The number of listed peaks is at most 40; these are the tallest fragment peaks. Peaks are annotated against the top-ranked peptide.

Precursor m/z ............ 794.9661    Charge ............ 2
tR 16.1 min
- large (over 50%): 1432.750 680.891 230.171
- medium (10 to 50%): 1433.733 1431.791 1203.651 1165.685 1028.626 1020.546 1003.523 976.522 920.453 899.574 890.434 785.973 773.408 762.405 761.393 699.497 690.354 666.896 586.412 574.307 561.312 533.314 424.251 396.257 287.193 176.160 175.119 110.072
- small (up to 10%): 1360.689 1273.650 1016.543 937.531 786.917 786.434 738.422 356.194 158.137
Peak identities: 110.072: immonium H; 230.171: intact tag; 287.193: b1; 396.257: a2; 424.251: b2; 533.314: a3; 561.312: b3; 586.412: y3; 680.891: b8^2; 690.354: b4; 699.497: y4; 761.393: b5; 890.434: b6; 899.574: y6; 1003.523: b7; 1028.626: y7; 1165.685: y8
Peptide call: [TMT6plex]-GHHEAEIK[TMT6plex]PL, 55%; else [TMT6plex]-GHHEAELK[TMT6plex]PL, 40%
The sequence fits with Ile and with Leu.
Observed mass: 1587.918 Da

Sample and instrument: Sample species: Homo sapiens. The sample: run type: fraction series; material: synovial tissue; mixed groups: rheumatoid arthritis pools and osteoarthritis pools; extract: high pH reversed-phase peptide fraction. The protein sample was treated with trypsin for digestion. Mass spectrometer Q Exactive, fragmentation HCD.